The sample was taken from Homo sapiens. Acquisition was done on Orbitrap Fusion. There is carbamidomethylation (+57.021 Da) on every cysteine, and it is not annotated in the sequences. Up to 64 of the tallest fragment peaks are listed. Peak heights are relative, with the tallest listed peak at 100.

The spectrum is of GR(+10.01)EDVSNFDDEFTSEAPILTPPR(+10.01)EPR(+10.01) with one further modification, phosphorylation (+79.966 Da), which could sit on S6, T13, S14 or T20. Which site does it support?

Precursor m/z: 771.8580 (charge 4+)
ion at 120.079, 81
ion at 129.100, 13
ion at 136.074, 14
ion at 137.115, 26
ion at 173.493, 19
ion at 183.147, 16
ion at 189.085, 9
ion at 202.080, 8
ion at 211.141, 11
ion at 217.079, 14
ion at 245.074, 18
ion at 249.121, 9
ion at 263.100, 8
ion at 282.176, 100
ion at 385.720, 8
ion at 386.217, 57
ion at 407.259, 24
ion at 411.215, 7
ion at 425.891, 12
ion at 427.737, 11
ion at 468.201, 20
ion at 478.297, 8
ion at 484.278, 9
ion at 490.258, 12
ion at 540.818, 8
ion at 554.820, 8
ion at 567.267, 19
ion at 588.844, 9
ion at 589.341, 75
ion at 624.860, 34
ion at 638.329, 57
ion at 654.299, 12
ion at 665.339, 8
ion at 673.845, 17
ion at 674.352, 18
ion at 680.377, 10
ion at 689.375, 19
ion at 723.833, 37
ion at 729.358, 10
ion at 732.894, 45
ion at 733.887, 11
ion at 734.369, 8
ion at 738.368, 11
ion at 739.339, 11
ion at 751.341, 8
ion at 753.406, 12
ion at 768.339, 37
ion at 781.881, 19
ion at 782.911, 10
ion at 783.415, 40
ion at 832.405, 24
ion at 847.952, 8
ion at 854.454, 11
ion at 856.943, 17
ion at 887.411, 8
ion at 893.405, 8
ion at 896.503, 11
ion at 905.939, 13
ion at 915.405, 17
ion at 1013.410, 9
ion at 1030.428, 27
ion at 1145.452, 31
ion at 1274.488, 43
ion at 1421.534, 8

There is a fit between y10+++ at 425.891, y10++ at 638.329 and y11++ at 673.845 and T20, and none between y10+++ at 425.891, y10++ at 638.329 and y11++ at 673.845 and S14. The assignment to T20 agrees with y10++ at 638.329, y11++ at 673.845 and y13++ at 781.881, while the assignment to T13 does not. The assignment to T20 agrees with y10++ at 638.329, b7+ at 768.339 and b11+ at 1274.488, while the assignment to S6 does not. The location is T20: GR(+10.01)EDVSNFDDEFTSEAPILT(+79.97)PPR(+10.01)EPR(+10.01).

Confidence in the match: 99%
Explained peaks: y2+ = 282.176 | y3+ = 411.215 | y6++ = 386.217 | y10++ = 638.329 | y10+++ = 425.891 | y11++ = 673.845 | y12++ = 738.368 | y13++ = 781.881 | y14++ = 832.405 | y15++ = 905.939 | b4+ = 468.201 | b5+ = 567.267 | b6+ = 654.299 | b7+ = 768.339 | b8+ = 915.405 | b9+ = 1030.428 | b10+ = 1145.452 | b11+ = 1274.488 | y6-H2O+ = 753.406 | y7-H3PO4+ = 854.454 | y7-H3PO4++ = 427.737 | y8-H3PO4++ = 484.278 | y9-H3PO4++ = 540.818 | y10-H3PO4++ = 589.341 | y11-H3PO4++ = 624.860 | y11-NH3++ = 665.339 | y12-H3PO4++ = 689.375 | y12-H2O++ = 729.358 | y13-H3PO4++ = 732.894 | y14-H3PO4++ = 783.415 | y15-H3PO4++ = 856.943 | b9-NH3+ = 1013.410 | a8+ = 887.411 | int PI-CO = 183.147 | int TS = 189.085 | int SN = 202.080 | int PI = 211.141 | int SE = 217.079 | int ED = 245.074 | int FT = 249.121 | int FD = 263.100 | int PPR(+10.01)E = 490.258 | imm. F = 120.079 | y11++ isotope = 674.352